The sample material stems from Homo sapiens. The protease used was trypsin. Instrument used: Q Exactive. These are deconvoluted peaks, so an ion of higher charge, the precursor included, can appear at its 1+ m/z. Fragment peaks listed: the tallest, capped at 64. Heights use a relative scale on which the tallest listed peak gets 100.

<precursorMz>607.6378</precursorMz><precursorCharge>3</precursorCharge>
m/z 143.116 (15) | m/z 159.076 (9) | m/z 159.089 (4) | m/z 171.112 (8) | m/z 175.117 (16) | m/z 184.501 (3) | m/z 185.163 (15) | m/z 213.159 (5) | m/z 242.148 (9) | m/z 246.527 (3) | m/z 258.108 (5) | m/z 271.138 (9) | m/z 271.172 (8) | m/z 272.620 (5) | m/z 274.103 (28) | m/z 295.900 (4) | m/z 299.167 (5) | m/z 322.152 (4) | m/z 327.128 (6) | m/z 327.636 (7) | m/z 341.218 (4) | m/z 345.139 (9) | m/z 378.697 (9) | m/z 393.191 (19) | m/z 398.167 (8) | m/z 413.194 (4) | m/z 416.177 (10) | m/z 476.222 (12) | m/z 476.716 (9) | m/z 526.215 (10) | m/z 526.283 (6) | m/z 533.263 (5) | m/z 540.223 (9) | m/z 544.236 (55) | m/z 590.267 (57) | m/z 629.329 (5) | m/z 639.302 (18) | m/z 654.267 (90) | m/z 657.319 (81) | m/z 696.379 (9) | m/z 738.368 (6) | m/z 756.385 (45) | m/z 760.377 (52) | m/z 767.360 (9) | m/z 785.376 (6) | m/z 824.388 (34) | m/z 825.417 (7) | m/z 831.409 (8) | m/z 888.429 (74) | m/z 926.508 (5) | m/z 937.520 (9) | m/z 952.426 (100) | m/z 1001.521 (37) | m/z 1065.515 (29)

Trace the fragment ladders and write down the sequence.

Precursor m/z = 607.6378, charge = 3+, neutral mass = 1819.892 Da.

For the y series, read from the C-terminus and start from water plus a proton (19.018):
y1 175.117: +156.099 = R
y2 322.152: +147.035 = M(+15.99)
y3 393.191: +71.039 = A
y4 540.223: +147.032 = M(+15.99)
y5 654.267: +114.044 = N
y6 767.360: +113.093 = L/I
y7 824.388: +57.028 = G
y 1065.515: +241.127 = possibly L/I + Q
Whole peptide (MH+) minus the last y ion: 755.38 = a gap that this step does not resolve

For the b series, read from the N-terminus and start from a proton (1.007):
b2 159.076: +158.069 = possibly A + S, or G + T
b3 274.103: +115.027 = D
b4 345.139: +71.036 = A
b5 416.177: +71.038 = A
b6 544.236: +128.059 = Q
b7 657.319: +113.083 = L/I
b8 756.385: +99.066 = V
b10 926.508: +170.123 = possibly A + V, or G + L/I

Joining the ladders at b 926.508 and y 824.388: 71.01 = A

That gives (158.069 Da)DAAQLV(170.123 Da)AGLNM[Oxidation]AM[Oxidation]R; these steps do not settle the rest. Any L could be I.

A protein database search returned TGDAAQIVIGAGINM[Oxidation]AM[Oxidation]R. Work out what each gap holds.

- TG: calculated 158.069, observed 158.069
- IG: calculated 170.106, observed 170.123
Calculated mass 1819.892 Da; observed 1819.892 Da.

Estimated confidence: 99%
Fragment assignments: internal-IG-CO at 143.12, b2 at 159.08, internal-IG at 171.11, y1 at 175.12, internal-IV-CO at 185.16, internal-IV at 213.16, internal-QI at 242.15, internal-DAA at 258.11, internal-AAQ at 271.14, b3 at 274.10, y2 at 322.15, b4-H2O at 327.13, y5²⁺ at 327.64, internal-QIV at 341.22, b4 at 345.14, y3 at 393.19, b5-H2O at 398.17, b5 at 416.18, y9²⁺ at 476.72, y10²⁺ at 533.26, y4 at 540.22, b6 at 544.24, y5-CH4SO at 590.27, b7-H2O at 639.30, y5 at 654.27, b7 at 657.32, b8-H2O at 738.37, b8 at 756.39, y7-CH4SO at 760.38, y6 at 767.36, y7 at 824.39, y8-CH4SO at 831.41, y9-CH4SO at 888.43, b10 at 926.51, y9 at 952.43, y10-CH4SO at 1001.52, y10 at 1065.52